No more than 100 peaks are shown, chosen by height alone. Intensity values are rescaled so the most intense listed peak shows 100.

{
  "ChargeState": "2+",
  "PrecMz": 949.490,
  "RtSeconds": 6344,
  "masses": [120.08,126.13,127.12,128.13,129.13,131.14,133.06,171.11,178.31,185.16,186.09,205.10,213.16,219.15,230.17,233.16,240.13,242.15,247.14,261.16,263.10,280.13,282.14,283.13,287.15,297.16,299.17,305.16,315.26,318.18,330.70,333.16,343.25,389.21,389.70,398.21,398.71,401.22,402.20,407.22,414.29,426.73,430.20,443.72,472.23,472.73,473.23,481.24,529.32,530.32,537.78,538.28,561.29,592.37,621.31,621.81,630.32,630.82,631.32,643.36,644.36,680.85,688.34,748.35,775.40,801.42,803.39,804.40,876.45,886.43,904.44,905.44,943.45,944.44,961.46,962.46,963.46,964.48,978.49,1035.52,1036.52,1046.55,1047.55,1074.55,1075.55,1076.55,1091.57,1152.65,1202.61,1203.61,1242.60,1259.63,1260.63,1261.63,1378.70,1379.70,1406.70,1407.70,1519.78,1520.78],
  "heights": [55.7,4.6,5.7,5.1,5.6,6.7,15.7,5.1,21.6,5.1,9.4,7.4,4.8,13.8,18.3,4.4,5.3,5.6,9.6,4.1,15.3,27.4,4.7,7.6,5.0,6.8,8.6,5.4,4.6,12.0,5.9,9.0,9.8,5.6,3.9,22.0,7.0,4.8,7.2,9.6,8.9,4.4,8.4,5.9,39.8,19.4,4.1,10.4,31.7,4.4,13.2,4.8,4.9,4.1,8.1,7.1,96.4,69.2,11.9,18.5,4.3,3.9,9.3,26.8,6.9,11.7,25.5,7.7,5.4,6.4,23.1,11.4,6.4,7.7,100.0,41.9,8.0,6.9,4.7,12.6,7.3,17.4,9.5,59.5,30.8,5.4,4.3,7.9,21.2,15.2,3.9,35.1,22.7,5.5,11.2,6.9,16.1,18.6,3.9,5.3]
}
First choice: (+229.16)-LADNC(+57.02)TGLQGFLVFN
Match confidence: high, 99%
Mods: a TMT 6/10/11-plex tag on the N-terminus and carbamidomethylation on C5
Molecular formula: C82[13C]4H133N20[15N]O25S
Monoisotopic mass: 1896.9607 Da
Cleavages seen: 14 of 14
Precursor neutral mass: 1896.965 Da
Termini: one end was not made by the enzyme
Fragment assignments: [(120.08, "immonium F"), (126.13, "reporter"), (127.12, "reporter"), (128.13, "reporter"), (129.13, "reporter"), (131.14, "reporter"), (133.06, "y_1"), (171.11, "GL internal"), (185.16, "LV-CO internal"), (186.09, "QG internal"), (205.10, "GF internal"), (213.16, "LV internal"), (219.15, "VF-CO internal"), (230.17, "intact tag"), (233.16, "FL-CO internal"), (242.15, "LQ internal"), (247.14, "VF internal"), (261.16, "FL internal"), (263.10, "y_2-NH3"), (280.13, "y_2"), (299.17, "GLQ internal"), (315.26, "a_1"), (318.18, "GFL internal"), (333.16, "QGF internal"), (343.25, "b_1"), (414.29, "b_2"), (529.32, "b_3"), (530.32, "b_3 13C"), (643.36, "b_4"), (644.36, "b_4 13C"), (775.40, "a_5"), (803.39, "b_5"), (804.40, "b_5 13C"), (876.45, "a_6"), (886.43, "b_6-H2O"), (904.44, "b_6"), (905.44, "b_6 13C"), (943.45, "b_7-H2O"), (944.44, "b_7-NH3"), (961.46, "b_7"), (962.46, "b_7 13C"), (963.46, "b_7 13C2"), (1046.55, "a_8"), (1047.55, "a_8 13C"), (1074.55, "b_8"), (1075.55, "b_8 13C"), (1076.55, "b_8 13C2"), (1202.61, "b_9"), (1203.61, "b_9 13C"), (1242.60, "b_10-NH3"), (1259.63, "b_10"), (1260.63, "b_10 13C"), (1261.63, "b_10 13C2"), (1378.70, "a_11"), (1379.70, "a_11 13C"), (1406.70, "b_11"), (1407.70, "b_11 13C"), (1519.78, "b_12"), (1520.78, "b_12 13C")]

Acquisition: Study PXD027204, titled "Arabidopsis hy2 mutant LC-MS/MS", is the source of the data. The analysed material came from Arabidopsis thaliana. Peptides were produced with trypsin as the protease. Instrument: Orbitrap Fusion Lumos; fragmentation: HCD.